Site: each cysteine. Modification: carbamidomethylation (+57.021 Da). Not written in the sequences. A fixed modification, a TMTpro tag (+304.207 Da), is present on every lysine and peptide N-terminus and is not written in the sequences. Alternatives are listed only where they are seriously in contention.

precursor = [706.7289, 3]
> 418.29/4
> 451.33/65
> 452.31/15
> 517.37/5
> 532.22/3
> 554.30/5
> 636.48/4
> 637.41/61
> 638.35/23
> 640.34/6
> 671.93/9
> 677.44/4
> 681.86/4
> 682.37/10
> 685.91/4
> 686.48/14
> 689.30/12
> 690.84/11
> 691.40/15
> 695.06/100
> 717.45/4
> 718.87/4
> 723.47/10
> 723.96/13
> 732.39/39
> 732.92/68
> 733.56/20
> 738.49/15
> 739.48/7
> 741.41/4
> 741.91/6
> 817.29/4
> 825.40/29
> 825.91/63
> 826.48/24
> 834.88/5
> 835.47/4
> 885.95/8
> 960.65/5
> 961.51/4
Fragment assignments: 451.33: y1 +K; 637.41: y2 +W; 738.49: y3 +T; 418.29: b1 +I; 517.37: b2 +V; 717.45: b4 +SL; 960.65: b6 +DQ; 554.30: b7++ +F; 640.34: b9++ +DG; 690.84: b10++ +T; 741.41: b11++ +T; 732.39: b11-H2O++; 825.40: b12-H2O++; 452.31: y1 iso1; 638.35: y2 iso1; 739.48: y3 iso1; 961.51: b6 iso1
Candidate: IVSLDQFDGTTWK
Probability: 99%
Theoretical neutral mass: 2117.1654 Da | Precursor mass error: -0.3 ppm | Bonds covered: 9 of 12 | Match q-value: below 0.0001 | Protein match: Transglutaminase-like enzyme, putative cysteine protease (KY5_2076, A0A291Q6M9) | Residues: 304-316 | Taxon: Streptomyces formicae | Stretches of unproven order: S3-L4, D5-Q6, D8-G9

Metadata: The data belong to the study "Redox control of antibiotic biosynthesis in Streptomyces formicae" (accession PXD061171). The biological source of the sample is Streptomyces formicae. The sample: material: whole-cell biomass; medium: SFM agar; time: 5 days growth. Digestion of the proteins employed trypsin. Acquisition: CID on Orbitrap Eclipse. Fragment m/z values are accurate only to about 0.5.